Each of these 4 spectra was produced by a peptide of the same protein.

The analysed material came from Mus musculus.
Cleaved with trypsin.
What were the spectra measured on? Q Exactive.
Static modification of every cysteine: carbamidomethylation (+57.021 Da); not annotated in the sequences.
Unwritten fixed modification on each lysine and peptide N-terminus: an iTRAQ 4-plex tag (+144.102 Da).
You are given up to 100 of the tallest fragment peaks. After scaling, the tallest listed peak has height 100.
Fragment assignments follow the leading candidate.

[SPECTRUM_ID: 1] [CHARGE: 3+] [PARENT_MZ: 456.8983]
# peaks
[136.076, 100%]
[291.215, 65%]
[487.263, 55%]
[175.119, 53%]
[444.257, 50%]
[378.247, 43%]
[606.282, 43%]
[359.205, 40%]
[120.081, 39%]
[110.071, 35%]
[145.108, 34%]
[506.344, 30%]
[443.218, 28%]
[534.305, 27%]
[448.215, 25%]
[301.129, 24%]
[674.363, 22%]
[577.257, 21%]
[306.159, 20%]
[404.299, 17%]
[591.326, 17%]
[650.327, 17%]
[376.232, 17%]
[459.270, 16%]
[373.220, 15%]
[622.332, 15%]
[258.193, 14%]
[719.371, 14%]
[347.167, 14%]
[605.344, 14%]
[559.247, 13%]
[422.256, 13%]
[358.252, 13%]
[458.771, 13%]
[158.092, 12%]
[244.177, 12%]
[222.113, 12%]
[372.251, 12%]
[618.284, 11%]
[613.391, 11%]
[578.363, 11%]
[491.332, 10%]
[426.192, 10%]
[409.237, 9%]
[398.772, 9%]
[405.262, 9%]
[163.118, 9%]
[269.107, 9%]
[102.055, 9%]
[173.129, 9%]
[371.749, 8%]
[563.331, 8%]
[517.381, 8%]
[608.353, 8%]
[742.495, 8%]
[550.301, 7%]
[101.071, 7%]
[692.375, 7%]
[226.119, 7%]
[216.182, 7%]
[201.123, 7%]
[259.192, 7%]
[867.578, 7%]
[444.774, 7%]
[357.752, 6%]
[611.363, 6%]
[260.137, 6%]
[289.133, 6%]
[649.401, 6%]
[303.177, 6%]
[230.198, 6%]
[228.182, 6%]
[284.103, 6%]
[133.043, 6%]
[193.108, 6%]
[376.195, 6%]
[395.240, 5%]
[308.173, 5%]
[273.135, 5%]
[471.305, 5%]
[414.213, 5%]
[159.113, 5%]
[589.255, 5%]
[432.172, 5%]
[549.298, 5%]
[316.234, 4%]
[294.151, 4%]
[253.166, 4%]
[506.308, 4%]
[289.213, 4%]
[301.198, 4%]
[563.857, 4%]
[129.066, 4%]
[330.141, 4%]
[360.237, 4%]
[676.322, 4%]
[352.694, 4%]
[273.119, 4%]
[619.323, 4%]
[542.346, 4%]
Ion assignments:
175.119 → y1
306.159 → y2
443.218 → y3
222.113 → y3^2
606.282 → y4
719.371 → y5
244.177 → b1
359.205 → b2
487.263 → b3
650.327 → b4
158.092 → y1-NH3
289.133 → y2-NH3
426.192 → y3-NH3
589.255 → y4-NH3
216.182 → a1
459.270 → a3
622.332 → a4
414.213 → internal LYH
432.172 → internal YHM
101.071 → imm Q
110.071 → imm H
136.076 → imm Y
145.108 → cleaved tag
Best match: VDQYLYHMR
Probability correct: 99%

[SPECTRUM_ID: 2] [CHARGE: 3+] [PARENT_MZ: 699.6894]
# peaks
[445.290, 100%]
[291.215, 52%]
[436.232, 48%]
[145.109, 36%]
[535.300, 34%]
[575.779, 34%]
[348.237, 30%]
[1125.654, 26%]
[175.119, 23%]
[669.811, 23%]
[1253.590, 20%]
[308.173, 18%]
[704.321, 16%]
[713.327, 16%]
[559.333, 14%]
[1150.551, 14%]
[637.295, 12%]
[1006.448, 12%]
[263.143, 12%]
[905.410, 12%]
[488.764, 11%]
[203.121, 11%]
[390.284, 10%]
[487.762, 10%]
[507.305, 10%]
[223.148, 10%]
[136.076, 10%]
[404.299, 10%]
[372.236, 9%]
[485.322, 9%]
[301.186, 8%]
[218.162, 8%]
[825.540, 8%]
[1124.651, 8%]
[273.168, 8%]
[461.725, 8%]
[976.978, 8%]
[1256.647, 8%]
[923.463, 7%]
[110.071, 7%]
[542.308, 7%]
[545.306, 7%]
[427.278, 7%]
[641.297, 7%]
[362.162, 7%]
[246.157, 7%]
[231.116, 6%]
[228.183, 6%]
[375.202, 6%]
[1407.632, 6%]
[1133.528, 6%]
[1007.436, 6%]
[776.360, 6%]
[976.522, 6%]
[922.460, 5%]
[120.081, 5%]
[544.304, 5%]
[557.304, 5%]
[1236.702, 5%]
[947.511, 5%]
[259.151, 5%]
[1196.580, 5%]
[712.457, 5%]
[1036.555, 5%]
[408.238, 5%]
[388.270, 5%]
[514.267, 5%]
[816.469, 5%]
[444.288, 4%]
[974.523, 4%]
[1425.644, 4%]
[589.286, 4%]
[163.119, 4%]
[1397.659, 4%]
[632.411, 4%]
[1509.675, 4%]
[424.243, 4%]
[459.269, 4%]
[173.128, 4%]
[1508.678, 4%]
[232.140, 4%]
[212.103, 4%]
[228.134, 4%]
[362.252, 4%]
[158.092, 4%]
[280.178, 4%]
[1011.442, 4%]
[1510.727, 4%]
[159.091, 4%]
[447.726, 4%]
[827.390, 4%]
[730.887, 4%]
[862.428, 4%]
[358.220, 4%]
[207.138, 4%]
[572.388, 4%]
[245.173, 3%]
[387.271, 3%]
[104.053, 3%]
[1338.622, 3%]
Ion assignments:
291.215 → y1
348.237 → y2
445.290 → y3
223.148 → y3^2
559.333 → y4
816.469 → y7
947.511 → y8
730.887 → y12^2
246.157 → b1
375.202 → b2
637.295 → b4
461.725 → b6^2
1150.551 → b8
575.779 → b8^2
641.297 → b9^2
1338.622 → b10
669.811 → b10^2
1425.644 → b11
713.327 → b11^2
427.278 → y3-H2O
542.308 → y4-NH3
905.410 → b6-NH3
1133.528 → b8-NH3
1407.632 → b11-H2O
704.321 → b11-H2O^2
218.162 → a1
1397.659 → a11
212.103 → internal NP
228.134 → internal LN
104.053 → imm M
120.081 → imm F
145.109 → cleaved tag
Best match: TEFDREIDMGSLNPGK
Probability correct: 99%

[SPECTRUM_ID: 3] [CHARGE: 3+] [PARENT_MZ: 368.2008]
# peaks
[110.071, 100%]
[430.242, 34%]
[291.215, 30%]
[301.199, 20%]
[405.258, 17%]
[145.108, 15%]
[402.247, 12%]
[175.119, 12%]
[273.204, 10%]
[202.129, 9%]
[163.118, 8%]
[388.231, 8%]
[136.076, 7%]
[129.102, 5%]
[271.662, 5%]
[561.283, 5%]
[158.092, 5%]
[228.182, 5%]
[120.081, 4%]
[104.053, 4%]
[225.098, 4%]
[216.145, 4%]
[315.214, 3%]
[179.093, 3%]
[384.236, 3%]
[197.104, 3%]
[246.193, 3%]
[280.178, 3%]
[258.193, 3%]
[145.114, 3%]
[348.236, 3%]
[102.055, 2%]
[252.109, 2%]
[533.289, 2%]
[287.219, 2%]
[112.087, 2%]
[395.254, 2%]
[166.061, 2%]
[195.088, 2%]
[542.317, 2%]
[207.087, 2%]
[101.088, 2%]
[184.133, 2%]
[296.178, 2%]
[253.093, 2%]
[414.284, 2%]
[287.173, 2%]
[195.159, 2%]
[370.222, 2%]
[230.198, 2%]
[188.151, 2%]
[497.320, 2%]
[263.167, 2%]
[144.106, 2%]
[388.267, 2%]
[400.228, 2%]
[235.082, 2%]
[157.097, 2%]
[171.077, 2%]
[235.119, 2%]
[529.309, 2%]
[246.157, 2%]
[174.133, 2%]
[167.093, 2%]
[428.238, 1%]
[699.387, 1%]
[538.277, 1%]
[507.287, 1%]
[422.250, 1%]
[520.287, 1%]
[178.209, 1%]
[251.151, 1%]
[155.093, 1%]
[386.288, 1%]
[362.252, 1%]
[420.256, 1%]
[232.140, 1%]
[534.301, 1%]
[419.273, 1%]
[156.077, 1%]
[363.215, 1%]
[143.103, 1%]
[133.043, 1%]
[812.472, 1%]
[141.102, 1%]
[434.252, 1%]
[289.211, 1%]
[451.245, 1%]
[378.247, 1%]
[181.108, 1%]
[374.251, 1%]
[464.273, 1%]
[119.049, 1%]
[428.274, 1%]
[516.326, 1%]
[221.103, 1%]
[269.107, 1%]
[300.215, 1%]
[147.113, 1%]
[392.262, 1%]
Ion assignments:
291.215 → y1
405.258 → y2
542.317 → y3
271.662 → y3^2
202.129 → b1
301.199 → b2
430.242 → b3
561.283 → b4
388.231 → y2-NH3
273.204 → a2
402.247 → a3
533.289 → a4
252.109 → internal HN
269.107 → internal MH
102.055 → imm E
104.053 → imm M
110.071 → imm H
145.108 → cleaved tag
Best match: GVEMHNK
Probability correct: 95%

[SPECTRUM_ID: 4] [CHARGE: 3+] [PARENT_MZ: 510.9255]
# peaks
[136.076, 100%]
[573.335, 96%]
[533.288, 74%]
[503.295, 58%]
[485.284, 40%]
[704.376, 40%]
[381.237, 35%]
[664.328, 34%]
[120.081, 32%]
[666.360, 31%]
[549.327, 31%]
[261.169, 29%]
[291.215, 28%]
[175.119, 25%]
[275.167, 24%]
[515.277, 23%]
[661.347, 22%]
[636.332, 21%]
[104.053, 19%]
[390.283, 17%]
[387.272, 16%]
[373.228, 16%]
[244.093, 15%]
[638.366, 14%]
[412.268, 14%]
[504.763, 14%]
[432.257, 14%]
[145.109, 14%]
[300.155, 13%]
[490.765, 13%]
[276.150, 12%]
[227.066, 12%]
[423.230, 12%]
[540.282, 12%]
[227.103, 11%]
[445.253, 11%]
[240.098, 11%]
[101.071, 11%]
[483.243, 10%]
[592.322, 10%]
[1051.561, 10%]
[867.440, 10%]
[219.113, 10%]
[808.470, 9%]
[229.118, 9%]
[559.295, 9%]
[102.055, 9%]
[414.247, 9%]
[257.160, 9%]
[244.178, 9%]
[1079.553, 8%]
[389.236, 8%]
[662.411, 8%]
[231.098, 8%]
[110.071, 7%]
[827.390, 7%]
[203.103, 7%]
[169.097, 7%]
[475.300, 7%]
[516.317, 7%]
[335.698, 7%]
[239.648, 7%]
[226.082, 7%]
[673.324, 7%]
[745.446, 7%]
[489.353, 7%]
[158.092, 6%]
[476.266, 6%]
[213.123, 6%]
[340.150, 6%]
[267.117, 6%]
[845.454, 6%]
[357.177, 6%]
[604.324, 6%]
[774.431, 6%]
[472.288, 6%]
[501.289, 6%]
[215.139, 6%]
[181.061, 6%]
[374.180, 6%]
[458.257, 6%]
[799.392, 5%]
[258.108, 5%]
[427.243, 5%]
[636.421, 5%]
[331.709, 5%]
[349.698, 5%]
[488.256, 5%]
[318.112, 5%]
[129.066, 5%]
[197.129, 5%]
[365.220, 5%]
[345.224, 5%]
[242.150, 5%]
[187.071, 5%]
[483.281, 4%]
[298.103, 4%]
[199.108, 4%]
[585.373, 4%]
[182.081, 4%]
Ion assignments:
175.119 → y1
387.272 → y3
516.317 → y4
573.335 → y5
704.376 → y6
867.440 → y7
276.150 → b1
389.236 → b2
476.266 → b3
533.288 → b4
664.328 → b5
827.390 → b6
158.092 → y1-NH3
257.160 → y2-NH3
458.257 → b3-H2O
515.277 → b4-H2O
636.332 → a5
799.392 → a6
300.155 → internal GEL
318.112 → internal MGE
102.055 → imm E
104.053 → imm M
136.076 → imm Y
145.109 → cleaved tag
Best match: MISGMYMGELVR
Probability correct: 99%

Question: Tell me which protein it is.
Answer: Hexokinase-2 (Hk2, O08528).

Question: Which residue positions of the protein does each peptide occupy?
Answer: VDQYLYHMR (22-30), TEFDREIDMGSLNPGK (275-290), MISGMYMGELVR (296-307), GVEMHNK (552-558).

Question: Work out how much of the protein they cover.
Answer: 44 of the 917 residues, or 5%.